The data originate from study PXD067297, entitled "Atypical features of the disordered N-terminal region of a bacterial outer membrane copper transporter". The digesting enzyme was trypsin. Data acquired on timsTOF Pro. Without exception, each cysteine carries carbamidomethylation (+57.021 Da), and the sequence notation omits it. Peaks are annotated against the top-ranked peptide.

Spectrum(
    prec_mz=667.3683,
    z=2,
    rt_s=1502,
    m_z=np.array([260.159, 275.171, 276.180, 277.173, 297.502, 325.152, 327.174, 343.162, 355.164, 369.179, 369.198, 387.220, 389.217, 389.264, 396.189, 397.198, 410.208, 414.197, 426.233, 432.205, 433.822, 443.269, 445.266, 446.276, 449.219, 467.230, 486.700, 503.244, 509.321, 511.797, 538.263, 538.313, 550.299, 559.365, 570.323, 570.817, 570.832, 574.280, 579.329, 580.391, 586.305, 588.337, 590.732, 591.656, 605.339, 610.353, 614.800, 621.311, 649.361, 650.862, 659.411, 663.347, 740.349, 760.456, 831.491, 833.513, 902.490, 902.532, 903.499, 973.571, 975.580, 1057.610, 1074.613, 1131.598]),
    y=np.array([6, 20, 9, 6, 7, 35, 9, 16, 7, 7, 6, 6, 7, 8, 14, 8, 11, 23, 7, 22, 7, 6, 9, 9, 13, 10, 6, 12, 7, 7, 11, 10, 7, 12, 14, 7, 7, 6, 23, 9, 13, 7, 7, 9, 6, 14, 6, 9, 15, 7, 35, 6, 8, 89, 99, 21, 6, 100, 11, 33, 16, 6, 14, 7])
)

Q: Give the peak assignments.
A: 275.171 = y3 +AGK, 659.411 = y7, 760.456 = y8 +T, 831.491 = y9 +A, 902.532 = y10 +A, 973.571 = y11 +A, 1074.613 = y12 +T, 588.337 = y13(2+) +T, 432.205 = b5, 503.244 = b6 +A, 574.280 = b7 +A, 579.329 = y13-H2O(2+), 343.162 = b4-H2O, 414.197 = b5-H2O, 387.220 = internal ATTL

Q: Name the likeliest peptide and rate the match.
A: ASTTAAATTLGIAGK
Match confidence: 0.99